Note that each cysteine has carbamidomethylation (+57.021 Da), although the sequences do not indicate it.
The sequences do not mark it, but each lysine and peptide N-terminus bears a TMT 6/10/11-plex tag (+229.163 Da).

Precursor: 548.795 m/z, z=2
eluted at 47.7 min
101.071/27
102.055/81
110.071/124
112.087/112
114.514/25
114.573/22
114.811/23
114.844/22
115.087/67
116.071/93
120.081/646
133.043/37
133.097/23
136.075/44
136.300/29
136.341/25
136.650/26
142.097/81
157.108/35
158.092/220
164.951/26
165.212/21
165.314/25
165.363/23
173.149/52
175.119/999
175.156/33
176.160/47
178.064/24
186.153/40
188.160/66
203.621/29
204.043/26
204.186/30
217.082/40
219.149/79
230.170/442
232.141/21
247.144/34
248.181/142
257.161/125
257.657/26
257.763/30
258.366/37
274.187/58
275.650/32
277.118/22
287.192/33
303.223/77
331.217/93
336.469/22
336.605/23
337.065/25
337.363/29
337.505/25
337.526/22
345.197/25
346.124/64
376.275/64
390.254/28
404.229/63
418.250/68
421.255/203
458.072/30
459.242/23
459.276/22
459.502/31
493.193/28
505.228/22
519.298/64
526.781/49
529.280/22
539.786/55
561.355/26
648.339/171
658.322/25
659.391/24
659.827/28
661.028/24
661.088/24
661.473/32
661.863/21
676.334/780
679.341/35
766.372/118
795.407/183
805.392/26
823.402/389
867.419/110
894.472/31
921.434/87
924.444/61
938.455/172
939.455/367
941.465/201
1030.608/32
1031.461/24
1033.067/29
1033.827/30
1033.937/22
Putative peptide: TSEEFVR
Certainty: confident
Other contenders: nothing close
Molecular formula: C45[13C]4H78N11[15N]O16
Theoretical neutral mass: 1095.5763 Da
Bond coverage: 6 of 6
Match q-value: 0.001
Organism: Mus musculus
Marked peaks: 102.06 Imm-E; 112.09 Imm-R-NH3; 120.08 Imm-F; 157.11 y(1)-H2O; 158.09 y(1)-NH3; 175.12 y(1); 217.08 int. SE; 219.15 int. FV-CO; 230.17 intact tag; 247.14 int. FV; 257.16 y(2)-NH3; 274.19 y(2); 275.65 y(4)^2+; 277.12 int. EF; 303.22 a(1); 331.22 b(1); 346.12 int. SEE; 390.25 a(2); 404.23 y(3)-NH3; 418.25 b(2); 421.26 y(3); 493.19 int. SEEF; 505.23 int. EEFV; 519.30 a(3); 529.28 b(3)-H2O; 539.79 p-H2O^2+; 648.34 a(4); 658.32 b(4)-H2O; 676.33 b(4); 679.34 y(5); 766.37 y(6); 795.41 a(5); 805.39 b(5)-H2O; 823.40 b(5)

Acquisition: The sample analysed here came from Mus musculus. Recorded for this sample: material: primary lung fibroblasts; tmt channels: control, hypoosmotic, hyperosmotic, low temperature, high temperature (duplicates) mixed in one run. Proteins were proteolysed with trypsin. For these measurements the instrument was Q Exactive and fragmentation was done by HCD.